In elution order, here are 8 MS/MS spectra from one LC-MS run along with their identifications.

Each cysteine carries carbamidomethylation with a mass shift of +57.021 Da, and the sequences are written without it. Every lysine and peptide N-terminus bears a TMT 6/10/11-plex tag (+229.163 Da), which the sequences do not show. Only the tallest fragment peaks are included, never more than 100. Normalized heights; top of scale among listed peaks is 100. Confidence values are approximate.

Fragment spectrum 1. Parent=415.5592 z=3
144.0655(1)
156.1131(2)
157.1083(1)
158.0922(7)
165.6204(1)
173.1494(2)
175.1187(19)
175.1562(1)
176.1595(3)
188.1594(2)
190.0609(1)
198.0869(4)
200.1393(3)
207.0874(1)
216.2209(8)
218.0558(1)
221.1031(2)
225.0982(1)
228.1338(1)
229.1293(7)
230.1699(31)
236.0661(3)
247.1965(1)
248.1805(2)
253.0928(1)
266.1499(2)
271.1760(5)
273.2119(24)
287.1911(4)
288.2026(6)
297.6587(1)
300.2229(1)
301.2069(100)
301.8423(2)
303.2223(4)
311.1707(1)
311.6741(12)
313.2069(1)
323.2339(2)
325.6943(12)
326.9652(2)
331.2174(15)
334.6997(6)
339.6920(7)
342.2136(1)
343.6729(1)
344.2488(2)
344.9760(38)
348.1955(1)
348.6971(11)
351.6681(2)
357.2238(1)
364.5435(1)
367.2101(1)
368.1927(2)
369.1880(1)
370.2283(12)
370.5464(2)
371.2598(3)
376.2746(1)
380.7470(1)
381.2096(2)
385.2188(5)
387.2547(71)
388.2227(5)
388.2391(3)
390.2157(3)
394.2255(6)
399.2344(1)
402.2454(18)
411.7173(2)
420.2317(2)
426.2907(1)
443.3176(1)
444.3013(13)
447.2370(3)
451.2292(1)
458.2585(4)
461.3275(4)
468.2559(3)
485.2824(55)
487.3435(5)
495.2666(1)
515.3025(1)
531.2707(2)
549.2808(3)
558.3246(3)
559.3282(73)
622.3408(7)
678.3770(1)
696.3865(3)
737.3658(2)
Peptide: TLDHM(+15.99)NLR
Match confidence: firm
Next best: -
Marked peaks: {"y1-H2O": 157.1083, "y1-NH3": 158.0922, "y1": 175.1187, "tag ion": 230.1699, "y2-NH3": 271.1760, "y2": 288.2026, "a1": 303.2223, "y5-CH4SO^2": 311.6741, "b1": 331.2174, "b4-H2O^2": 339.6920, "y5^2": 343.6729, "b4^2": 348.6971, "y3-NH3": 385.2188, "precursor-CH4SO^3": 394.2255, "y3": 402.2454, "b2-H2O": 426.2907, "b2": 444.3013, "y4-CH4SO": 485.2824, "y4-H2O": 531.2707, "y4": 549.2808, "b3": 559.3282, "y5-CH4SO": 622.3408, "b4-H2O": 678.3770, "b4": 696.3865, "y6-CH4SO": 737.3658}

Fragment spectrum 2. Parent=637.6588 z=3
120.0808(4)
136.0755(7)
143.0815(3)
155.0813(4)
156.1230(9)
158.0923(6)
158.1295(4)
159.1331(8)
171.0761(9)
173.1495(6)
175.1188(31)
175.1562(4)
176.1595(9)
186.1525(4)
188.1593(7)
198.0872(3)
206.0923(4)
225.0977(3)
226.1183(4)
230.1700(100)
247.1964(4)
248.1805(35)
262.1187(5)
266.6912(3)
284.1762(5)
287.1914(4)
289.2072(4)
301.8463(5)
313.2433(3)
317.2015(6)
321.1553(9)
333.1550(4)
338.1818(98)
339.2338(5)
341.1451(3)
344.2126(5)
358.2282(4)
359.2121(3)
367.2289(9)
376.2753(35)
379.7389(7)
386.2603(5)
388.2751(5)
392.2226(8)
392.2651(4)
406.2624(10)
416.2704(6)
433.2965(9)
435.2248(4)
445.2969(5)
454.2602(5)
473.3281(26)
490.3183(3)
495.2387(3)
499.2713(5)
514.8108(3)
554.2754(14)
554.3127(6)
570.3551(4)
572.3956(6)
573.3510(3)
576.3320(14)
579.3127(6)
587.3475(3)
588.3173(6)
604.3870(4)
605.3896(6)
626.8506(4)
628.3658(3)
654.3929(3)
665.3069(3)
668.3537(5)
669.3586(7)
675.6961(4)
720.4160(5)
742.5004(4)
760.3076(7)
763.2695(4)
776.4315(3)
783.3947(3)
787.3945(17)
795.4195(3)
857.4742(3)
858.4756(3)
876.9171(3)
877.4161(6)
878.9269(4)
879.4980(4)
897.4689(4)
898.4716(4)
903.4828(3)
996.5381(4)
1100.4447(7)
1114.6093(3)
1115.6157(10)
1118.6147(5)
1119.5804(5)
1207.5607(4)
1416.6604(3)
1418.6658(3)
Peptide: HSKPQDCFDYR
Match confidence: firm
Next best: -
Marked peaks: {"immonium F": 120.0808, "immonium Y": 136.0755, "y1-NH3": 158.0923, "y1": 175.1188, "tag ion": 230.1700, "y2-NH3": 321.1553, "y2": 338.1818, "a1": 339.2338, "internal PQD": 341.1451, "b1": 367.2289, "b3^2": 406.2624, "b2": 454.2602, "b6^2": 576.3320, "y5": 760.3076, "internal PQDCFD": 763.2695, "b9^2": 787.3945, "y8": 1100.4447}

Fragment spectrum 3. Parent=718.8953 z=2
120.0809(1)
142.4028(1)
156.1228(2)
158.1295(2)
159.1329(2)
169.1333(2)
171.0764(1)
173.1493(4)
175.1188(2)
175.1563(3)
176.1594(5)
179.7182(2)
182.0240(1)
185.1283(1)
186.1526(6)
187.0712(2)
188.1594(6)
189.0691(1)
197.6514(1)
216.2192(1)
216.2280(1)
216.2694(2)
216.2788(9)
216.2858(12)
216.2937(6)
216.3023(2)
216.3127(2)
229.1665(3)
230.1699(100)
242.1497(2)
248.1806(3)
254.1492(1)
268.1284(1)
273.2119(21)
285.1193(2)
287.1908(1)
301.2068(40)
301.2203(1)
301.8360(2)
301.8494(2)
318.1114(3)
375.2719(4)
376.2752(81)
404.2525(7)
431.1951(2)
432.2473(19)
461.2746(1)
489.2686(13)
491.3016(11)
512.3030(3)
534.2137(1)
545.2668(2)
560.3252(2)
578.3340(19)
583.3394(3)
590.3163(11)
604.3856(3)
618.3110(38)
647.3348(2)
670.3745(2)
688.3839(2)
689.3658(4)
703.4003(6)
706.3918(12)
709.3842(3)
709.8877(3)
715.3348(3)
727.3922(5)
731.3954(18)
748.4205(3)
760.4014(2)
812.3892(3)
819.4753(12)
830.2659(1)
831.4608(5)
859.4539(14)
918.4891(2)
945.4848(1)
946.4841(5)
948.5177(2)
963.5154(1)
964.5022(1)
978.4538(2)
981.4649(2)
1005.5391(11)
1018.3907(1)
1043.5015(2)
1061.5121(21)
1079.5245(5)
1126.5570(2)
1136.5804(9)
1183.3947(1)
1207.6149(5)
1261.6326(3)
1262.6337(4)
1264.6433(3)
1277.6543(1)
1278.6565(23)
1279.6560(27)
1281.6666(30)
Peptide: AMGELQSDK
Match confidence: firm
Next best: -
Marked peaks: {"internal GE": 187.0712, "internal MG": 189.0691, "tag ion": 230.1699, "internal LQ": 242.1497, "a1": 273.2119, "b1": 301.2068, "internal MGE": 318.1114, "y1": 376.2752, "a2": 404.2525, "internal MGEL": 431.1951, "b2": 432.2473, "a3": 461.2746, "b3": 489.2686, "y2": 491.3016, "y3-H2O": 560.3252, "y3": 578.3340, "a4": 590.3163, "b4": 618.3110, "y4-H2O": 688.3839, "y4-NH3": 689.3658, "a5": 703.4003, "y4": 706.3918, "precursor-H2O^2": 709.8877, "b5": 731.3954, "y5": 819.4753, "a6": 831.4608, "b6": 859.4539, "a7": 918.4891, "b7": 946.4841, "y6": 948.5177, "y7": 1005.5391, "b8-H2O": 1043.5015, "b8": 1061.5121, "y8": 1136.5804}

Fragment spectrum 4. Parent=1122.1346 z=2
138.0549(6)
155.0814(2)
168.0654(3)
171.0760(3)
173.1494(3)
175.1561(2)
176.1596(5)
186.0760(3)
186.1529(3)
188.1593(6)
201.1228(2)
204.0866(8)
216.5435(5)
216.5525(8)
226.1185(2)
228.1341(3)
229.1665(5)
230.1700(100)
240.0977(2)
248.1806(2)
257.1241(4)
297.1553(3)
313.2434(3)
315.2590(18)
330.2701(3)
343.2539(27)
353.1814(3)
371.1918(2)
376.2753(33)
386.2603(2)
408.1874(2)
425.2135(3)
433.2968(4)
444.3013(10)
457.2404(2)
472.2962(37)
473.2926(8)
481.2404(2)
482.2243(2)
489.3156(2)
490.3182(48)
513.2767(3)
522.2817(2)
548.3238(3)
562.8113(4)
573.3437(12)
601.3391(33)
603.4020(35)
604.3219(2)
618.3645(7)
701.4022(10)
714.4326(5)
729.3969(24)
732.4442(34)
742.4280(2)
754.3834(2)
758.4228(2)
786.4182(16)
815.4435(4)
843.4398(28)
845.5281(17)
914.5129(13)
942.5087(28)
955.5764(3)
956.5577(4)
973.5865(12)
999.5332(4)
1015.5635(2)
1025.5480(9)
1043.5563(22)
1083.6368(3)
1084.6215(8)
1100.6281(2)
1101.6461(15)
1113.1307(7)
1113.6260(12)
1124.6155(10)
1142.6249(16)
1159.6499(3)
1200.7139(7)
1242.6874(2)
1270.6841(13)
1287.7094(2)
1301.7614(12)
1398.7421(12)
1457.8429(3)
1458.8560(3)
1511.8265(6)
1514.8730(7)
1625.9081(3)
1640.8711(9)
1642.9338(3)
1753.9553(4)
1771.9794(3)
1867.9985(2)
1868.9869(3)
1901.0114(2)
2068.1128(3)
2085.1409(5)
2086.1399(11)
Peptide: LEEQGGVTVQQIEINK
Match confidence: firm
Next best: -
Marked peaks: {"internal VT": 201.1228, "internal VQ": 228.1341, "tag ion": 230.1700, "internal QQ": 257.1241, "a1": 315.2590, "b1": 343.2539, "internal QIE-H2O": 353.1814, "internal QIE": 371.1918, "y1": 376.2753, "a2": 444.3013, "internal TVQQ": 457.2404, "b2": 472.2962, "y2-NH3": 473.2926, "y2": 490.3182, "a3": 573.3437, "b3": 601.3391, "y3": 603.4020, "a4": 701.4022, "y4-H2O": 714.4326, "b4": 729.3969, "y4": 732.4442, "a5": 758.4228, "b5": 786.4182, "a6": 815.4435, "b6": 843.4398, "y5": 845.5281, "a7": 914.5129, "b7": 942.5087, "y6-H2O": 955.5764, "y6-NH3": 956.5577, "y6": 973.5865, "a8": 1015.5635, "b8-H2O": 1025.5480, "b8": 1043.5563, "y7-H2O": 1083.6368, "y7-NH3": 1084.6215, "y7": 1101.6461, "precursor-H2O^2": 1113.1307, "precursor-NH3^2": 1113.6260, "b9-H2O": 1124.6155, "b9": 1142.6249, "y8": 1200.7139, "a10": 1242.6874, "b10": 1270.6841, "y9": 1301.7614, "b11": 1398.7421, "y11": 1457.8429, "y11 isotope": 1458.8560, "b12": 1511.8265, "y12": 1514.8730, "y13-NH3": 1625.9081, "b13": 1640.8711, "y13": 1642.9338, "b14": 1753.9553, "y14": 1771.9794, "b15": 1867.9985, "b15 isotope": 1868.9869, "y15": 1901.0114}

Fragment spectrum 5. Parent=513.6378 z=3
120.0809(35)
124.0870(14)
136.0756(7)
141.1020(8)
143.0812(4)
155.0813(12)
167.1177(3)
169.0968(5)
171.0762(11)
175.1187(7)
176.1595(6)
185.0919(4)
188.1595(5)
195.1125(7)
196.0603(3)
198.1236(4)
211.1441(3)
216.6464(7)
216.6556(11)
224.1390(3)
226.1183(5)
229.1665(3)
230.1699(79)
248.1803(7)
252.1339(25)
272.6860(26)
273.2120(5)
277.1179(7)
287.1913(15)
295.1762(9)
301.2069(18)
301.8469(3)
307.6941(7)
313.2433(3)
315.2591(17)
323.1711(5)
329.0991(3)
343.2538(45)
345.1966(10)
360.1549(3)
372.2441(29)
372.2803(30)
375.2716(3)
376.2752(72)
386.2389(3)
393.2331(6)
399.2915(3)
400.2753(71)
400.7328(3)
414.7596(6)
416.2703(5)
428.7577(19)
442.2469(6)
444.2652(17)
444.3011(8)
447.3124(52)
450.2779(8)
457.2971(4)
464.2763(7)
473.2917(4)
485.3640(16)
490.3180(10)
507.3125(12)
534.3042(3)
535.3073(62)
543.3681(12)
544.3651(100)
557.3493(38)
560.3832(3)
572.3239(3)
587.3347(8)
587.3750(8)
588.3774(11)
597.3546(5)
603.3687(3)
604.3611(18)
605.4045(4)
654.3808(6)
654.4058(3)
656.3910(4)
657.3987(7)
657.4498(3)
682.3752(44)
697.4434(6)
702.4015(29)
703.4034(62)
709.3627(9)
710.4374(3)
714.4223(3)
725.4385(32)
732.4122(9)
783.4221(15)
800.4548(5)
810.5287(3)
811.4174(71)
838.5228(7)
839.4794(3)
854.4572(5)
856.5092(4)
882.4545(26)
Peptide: AAYFEALPAK
Match confidence: firm
Next best: -
Marked peaks: {"immonium F": 120.0809, "immonium Y": 136.0756, "tag ion": 230.1699, "y3^2": 272.6860, "a1": 273.2120, "b1": 301.2069, "b2": 372.2441, "y1": 376.2752, "y2": 447.3124, "a3": 507.3125, "b3": 535.3073, "y3": 544.3651, "a4": 654.3808, "y4": 657.4498, "b4": 682.3752, "a5": 783.4221, "b5": 811.4174, "a6": 854.4572, "b6": 882.4545}

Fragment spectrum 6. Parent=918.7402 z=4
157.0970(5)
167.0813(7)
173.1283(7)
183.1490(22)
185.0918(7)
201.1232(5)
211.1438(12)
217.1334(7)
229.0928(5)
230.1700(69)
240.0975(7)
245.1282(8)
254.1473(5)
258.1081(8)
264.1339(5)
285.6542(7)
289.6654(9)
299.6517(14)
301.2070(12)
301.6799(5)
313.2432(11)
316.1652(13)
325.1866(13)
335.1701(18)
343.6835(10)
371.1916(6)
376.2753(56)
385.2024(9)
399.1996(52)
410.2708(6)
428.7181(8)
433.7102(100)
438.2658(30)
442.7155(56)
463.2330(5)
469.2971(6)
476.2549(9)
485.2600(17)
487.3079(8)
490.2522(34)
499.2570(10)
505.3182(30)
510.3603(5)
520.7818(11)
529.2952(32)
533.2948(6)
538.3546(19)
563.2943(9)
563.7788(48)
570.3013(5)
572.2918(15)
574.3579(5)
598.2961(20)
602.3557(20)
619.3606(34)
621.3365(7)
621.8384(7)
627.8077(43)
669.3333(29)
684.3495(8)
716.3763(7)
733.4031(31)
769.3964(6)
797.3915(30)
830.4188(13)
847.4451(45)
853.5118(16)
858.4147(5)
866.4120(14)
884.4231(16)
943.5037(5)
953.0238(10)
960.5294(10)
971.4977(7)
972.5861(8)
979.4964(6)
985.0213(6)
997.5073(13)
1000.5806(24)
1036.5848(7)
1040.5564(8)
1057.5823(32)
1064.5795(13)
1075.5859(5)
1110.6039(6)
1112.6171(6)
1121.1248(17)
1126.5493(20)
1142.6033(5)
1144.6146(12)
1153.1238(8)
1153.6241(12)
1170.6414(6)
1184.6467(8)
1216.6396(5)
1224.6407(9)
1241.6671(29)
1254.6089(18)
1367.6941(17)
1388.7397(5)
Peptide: AHCAQSIEQLPM(+15.99)KPFAFPSPLNNNEK
Match confidence: firm
Next best: -
Marked peaks: {"internal PS-CO": 157.0970, "internal PS-H2O": 167.0813, "internal SI-CO": 173.1283, "internal LP-CO": 183.1490, "internal PS": 185.0918, "internal SI": 201.1232, "internal LP": 211.1438, "internal PF-CO": 217.1334, "internal NN": 229.0928, "tag ion": 230.1700, "internal EQ-H2O": 240.0975, "internal PF": 245.1282, "internal EQ": 258.1081, "b3^2": 299.6517, "b1": 301.2070, "internal PFA": 316.1652, "internal PLN": 325.1866, "b4^2": 335.1701, "internal IEQ": 371.1916, "y1": 376.2753, "b5^2": 399.1996, "a2": 410.2708, "b6-H2O^2": 433.7102, "b2": 438.2658, "b6^2": 442.7155, "internal PFAF": 463.2330, "y2-H2O": 487.3079, "b7-H2O^2": 490.2522, "b7^2": 499.2570, "y2": 505.3182, "y7-NH3^2": 520.7818, "y7^2": 529.2952, "b8^2": 563.7788, "a3": 570.3013, "b3": 598.2961, "internal PM(+15.99)K": 602.3557, "y3": 619.3606, "y9^2": 621.3365, "y9^2 isotope": 621.8384, "b9^2": 627.8077, "b4": 669.3333, "b10^2": 684.3495, "y4-NH3": 716.3763, "y4": 733.4031, "a5": 769.3964, "b5": 797.3915, "y5-NH3": 830.4188, "y5": 847.4451, "b6-H2O": 866.4120, "b6": 884.4231, "y6-NH3": 943.5037, "y6": 960.5294, "b7-H2O": 979.4964, "b13^2": 985.0213, "b7": 997.5073, "y7-NH3": 1040.5564, "y7": 1057.5823, "y16-CH4SO^2": 1121.1248, "b8": 1126.5493, "b16^2": 1142.6033, "y8": 1144.6146, "y16^2": 1153.1238, "y16^2 isotope": 1153.6241, "y9-NH3": 1224.6407, "y9": 1241.6671, "b9": 1254.6089, "b10": 1367.6941, "y10": 1388.7397}

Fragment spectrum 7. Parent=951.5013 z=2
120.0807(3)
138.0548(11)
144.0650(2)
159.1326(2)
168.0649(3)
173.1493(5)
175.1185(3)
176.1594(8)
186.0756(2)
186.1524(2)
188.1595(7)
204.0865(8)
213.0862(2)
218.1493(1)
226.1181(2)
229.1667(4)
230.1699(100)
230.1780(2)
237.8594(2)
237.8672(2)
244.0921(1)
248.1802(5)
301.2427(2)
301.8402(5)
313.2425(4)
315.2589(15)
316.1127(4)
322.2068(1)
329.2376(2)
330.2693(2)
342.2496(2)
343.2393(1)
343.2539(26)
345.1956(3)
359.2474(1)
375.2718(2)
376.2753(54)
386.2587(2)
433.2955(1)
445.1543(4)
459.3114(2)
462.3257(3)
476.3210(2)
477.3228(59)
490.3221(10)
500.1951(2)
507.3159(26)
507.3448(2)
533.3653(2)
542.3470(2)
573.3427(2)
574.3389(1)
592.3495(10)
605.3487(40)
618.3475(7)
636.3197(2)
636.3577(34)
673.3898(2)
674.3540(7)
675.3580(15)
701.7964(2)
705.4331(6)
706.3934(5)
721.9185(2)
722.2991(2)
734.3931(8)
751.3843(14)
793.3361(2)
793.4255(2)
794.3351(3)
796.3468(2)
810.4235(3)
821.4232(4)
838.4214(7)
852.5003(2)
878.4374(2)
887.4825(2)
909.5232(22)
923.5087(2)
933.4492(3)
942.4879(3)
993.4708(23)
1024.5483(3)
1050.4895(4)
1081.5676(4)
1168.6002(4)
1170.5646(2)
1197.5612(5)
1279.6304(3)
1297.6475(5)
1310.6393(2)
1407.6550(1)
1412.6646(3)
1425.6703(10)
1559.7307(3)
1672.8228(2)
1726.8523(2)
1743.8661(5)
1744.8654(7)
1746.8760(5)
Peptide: LFDESGDGFLDTK
Match confidence: firm
Next best: -
Marked peaks: {"immonium F": 120.0807, "tag ion": 230.1699, "a1": 315.2589, "b1": 343.2539, "y1-NH3": 359.2474, "y1": 376.2753, "y2-H2O": 459.3114, "a2": 462.3257, "y2": 477.3228, "b2": 490.3221, "y3-H2O": 574.3389, "y3": 592.3495, "b3": 605.3487, "y4": 705.4331, "a4": 706.3934, "b4": 734.3931, "a5": 793.4255, "b5": 821.4232, "y5": 852.5003, "b6": 878.4374, "y6": 909.5232, "precursor-H2O^2": 942.4879, "b7": 993.4708, "y7": 1024.5483, "b8": 1050.4895, "y8": 1081.5676, "y9": 1168.6002, "b9": 1197.5612, "y10-H2O": 1279.6304, "y10": 1297.6475, "b10": 1310.6393, "b11-H2O": 1407.6550, "y11": 1412.6646, "b11": 1425.6703, "y12": 1559.7307}

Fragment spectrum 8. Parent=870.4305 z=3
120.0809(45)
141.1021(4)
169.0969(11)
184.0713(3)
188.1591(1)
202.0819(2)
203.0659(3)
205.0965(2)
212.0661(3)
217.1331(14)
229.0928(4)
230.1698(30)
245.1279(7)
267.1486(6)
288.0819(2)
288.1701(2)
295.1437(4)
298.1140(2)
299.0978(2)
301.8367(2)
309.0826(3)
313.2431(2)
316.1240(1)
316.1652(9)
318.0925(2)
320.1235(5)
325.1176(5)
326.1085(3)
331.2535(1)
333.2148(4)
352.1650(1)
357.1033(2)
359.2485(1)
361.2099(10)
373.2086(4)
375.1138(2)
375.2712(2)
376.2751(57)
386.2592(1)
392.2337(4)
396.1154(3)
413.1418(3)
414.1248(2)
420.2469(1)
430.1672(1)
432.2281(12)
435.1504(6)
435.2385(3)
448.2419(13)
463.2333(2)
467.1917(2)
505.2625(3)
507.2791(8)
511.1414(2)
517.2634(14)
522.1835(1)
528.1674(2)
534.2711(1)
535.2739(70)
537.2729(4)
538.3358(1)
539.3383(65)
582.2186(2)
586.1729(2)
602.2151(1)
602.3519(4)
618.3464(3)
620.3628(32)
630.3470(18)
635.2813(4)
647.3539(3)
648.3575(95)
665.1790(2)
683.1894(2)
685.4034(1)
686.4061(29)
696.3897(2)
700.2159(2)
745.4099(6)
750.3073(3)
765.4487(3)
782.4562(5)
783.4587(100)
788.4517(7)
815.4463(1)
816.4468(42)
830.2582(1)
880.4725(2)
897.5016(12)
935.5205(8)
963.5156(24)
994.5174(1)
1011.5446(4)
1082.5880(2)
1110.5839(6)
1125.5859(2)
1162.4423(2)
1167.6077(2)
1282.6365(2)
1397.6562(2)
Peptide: MSSIPAFFGDDSNNNPFYK
Match confidence: firm
Next best: -
Marked peaks: {"immonium F": 120.0809, "internal PA-CO": 141.1021, "internal PA": 169.0969, "internal SN-H2O": 184.0713, "internal SN": 202.0819, "internal DS": 203.0659, "internal FG": 205.0965, "internal PF-CO": 217.1331, "internal NN": 229.0928, "tag ion": 230.1698, "internal PF": 245.1279, "internal FF-CO": 267.1486, "internal GDD": 288.0819, "internal FF": 295.1437, "internal SNN-H2O": 298.1140, "internal SNN": 316.1240, "internal PAF": 316.1652, "internal DDS": 318.0925, "internal FGD": 320.1235, "a1": 333.2148, "internal FFG": 352.1650, "y1-NH3": 359.2485, "b1": 361.2099, "internal GDDS": 375.1138, "y1": 376.2751, "y4^2": 392.2337, "a2": 420.2469, "internal SNNN": 430.1672, "internal FGDD": 435.1504, "b2": 448.2419, "internal PAFF": 463.2333, "internal FFGD": 467.1917, "a3": 507.2791, "b3-H2O": 517.2634, "b3": 535.2739, "y2": 539.3383, "a4": 620.3628, "b4-H2O": 630.3470, "internal PAFFGD": 635.2813, "b4": 648.3575, "y3": 686.4061, "b5": 745.4099, "y4-H2O": 765.4487, "y4": 783.4587, "a6": 788.4517, "b6": 816.4468, "y5-NH3": 880.4725, "y5": 897.5016, "a7": 935.5205, "b7": 963.5156, "y6-NH3": 994.5174, "y6": 1011.5446, "a8": 1082.5880, "b8": 1110.5839, "y7": 1125.5859, "b9": 1167.6077, "b10": 1282.6365, "b11": 1397.6562}

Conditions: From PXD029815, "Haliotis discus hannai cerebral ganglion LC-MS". The origin of the sample is Haliotis discus hannai. Sample details: run type: fraction series; material: cerebral ganglion; time of day: 00:00 (group D) and 12:00 (group L) mixed in TMT set. The sample was digested using trypsin. The instrument in this experiment was LTQ FT; ions were fragmented by HCD.